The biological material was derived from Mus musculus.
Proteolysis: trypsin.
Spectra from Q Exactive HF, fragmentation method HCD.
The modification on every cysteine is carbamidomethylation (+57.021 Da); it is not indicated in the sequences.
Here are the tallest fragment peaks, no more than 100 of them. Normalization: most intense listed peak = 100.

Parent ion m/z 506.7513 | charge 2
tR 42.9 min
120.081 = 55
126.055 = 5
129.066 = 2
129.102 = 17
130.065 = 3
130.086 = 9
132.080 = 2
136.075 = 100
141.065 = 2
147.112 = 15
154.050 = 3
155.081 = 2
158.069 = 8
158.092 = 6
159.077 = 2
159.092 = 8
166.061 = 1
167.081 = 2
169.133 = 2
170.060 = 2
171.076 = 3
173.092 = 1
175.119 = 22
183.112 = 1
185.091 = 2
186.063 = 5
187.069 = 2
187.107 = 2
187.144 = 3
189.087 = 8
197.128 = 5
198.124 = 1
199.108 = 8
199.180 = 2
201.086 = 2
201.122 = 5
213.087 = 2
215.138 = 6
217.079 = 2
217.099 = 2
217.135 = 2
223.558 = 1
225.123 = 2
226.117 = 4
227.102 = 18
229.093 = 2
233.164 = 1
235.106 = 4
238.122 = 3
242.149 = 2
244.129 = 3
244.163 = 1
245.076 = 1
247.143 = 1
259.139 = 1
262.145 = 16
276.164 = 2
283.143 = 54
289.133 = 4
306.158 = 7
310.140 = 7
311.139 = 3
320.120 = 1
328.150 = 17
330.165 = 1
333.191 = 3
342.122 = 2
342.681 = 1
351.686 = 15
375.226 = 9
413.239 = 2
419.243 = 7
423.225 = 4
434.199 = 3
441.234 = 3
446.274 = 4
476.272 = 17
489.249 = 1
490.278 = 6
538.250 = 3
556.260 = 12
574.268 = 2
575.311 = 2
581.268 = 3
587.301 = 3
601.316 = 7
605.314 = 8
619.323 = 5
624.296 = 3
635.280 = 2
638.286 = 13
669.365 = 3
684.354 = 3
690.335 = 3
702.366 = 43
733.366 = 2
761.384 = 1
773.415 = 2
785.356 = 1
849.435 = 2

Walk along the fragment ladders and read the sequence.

Charge 2+ and m/z 506.7513 put the neutral mass of the precursor at 1011.488 Da.

The y series goes from the C-terminus, and its starting value is water plus a proton (19.018):
y1 147.112: +128.094 = K
y3 375.226: +228.114 = maybe D + L/I, or E + V; order not shown
y4 476.272: +101.046 = T
y5 605.314: +129.042 = E
y6 702.366: +97.052 = P
y7 849.435: +147.069 = F
Final y -> MH+: 163.06 = Y

Starting from a proton (1.007), the b series reads from the N-terminus:
b2 311.139: +310.132 = maybe F + Y; order not shown
b? 638.286: +327.147 = an unassigned stretch
Last b ion to MH+ minus water: 356.20 = an unassigned stretch

Result: YFPET[228.114]K, incomplete where a mass is shown.

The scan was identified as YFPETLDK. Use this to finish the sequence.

The gap of 228.114 is LD, calculated 228.111.
Its calculated mass is 1011.491 Da, and the precursor gives 1011.488.

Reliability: almost certain, 99%
What each peak is: Imm-Y (136.075); Imm-F (120.081); a2 (283.143); y6 (702.366); int(PE) (227.102); int(PET) (328.150); y1-H2O (129.102); y4 (476.272); y1 (147.112); y6++ (351.686); b5 (638.286); int(PETLD) (556.260); y1-NH3 (130.086); y3 (375.226); int(PE-CO) (199.108); y5 (605.314); int(PET-H2O) (310.140); int(TL) (215.138); int(TL-H2O) (197.128); int(PETL) (441.234); y5-H2O (587.301); y2-H2O (244.129); int(TL-CO) (187.144); y6-H2O (684.354); b2 (311.139); y7 (849.435); b6-H2O (733.366); int(TLD) (330.165); y6-H2O++ (342.681)